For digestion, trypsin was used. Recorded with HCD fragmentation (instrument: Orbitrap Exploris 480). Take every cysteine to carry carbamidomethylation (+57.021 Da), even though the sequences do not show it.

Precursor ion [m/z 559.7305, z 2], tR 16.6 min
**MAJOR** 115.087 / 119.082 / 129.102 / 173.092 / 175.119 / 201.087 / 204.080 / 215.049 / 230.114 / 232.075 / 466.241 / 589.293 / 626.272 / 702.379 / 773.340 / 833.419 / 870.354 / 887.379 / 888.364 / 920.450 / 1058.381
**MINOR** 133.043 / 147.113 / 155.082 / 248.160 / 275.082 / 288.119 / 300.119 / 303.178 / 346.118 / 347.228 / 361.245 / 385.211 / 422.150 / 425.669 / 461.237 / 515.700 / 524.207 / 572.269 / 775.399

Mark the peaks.
175.119 y1 +R | 303.178 y2 +Q | 466.241 y3 +Y | 626.272 y4 +C | 773.340 y5 +F | 887.379 y6 +N | 524.207 y7++ +C | 232.075 b2 +AC | 346.118 b3 +N | 870.354 y6-NH3 | 515.700 y7-NH3++ | 204.080 a2 | 275.082 int(CN) | 422.150 int(CNF) | 133.043 Imm-C(cam)

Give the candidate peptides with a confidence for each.
ACNFCYQR - near certain

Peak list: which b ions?
b2 and b3.

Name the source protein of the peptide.
Protein transport protein Sec23A (Sec23a, Q01405), residues 84 to 91.